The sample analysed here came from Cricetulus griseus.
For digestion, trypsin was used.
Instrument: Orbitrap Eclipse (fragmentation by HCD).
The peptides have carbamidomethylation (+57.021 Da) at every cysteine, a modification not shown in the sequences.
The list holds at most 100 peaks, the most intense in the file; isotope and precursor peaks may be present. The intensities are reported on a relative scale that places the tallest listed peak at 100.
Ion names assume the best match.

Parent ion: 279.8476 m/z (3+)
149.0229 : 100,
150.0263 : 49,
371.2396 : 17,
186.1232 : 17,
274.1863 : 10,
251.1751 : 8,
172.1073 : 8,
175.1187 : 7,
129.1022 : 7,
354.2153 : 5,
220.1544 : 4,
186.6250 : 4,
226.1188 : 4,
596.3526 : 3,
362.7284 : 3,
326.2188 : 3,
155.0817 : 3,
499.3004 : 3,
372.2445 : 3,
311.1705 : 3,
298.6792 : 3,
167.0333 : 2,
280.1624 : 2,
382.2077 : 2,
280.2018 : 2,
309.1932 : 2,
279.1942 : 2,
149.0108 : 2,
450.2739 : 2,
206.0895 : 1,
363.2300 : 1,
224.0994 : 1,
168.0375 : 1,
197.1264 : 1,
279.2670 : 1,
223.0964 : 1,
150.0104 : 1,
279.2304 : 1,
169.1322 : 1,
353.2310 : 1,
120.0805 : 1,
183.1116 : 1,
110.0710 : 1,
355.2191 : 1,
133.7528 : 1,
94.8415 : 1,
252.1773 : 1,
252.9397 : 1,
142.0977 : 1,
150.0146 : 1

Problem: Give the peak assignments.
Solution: y1 175.1187, y2 274.1863, y3 371.2396, y3(2+) 186.1232, y5 499.3004, y6 596.3526, y6(2+) 298.6792, y7(2+) 362.7284, y3-18 353.2310, y3-17 354.2153, b5-17 450.2739, PGA internal 226.1188, y3(2+) M+1 186.6250, y3-17 M+1 355.2191, y7(2+) M+1 363.2300, y3 M+1 372.2445

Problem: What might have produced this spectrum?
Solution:
- LKPGAPVR (confidence 99%)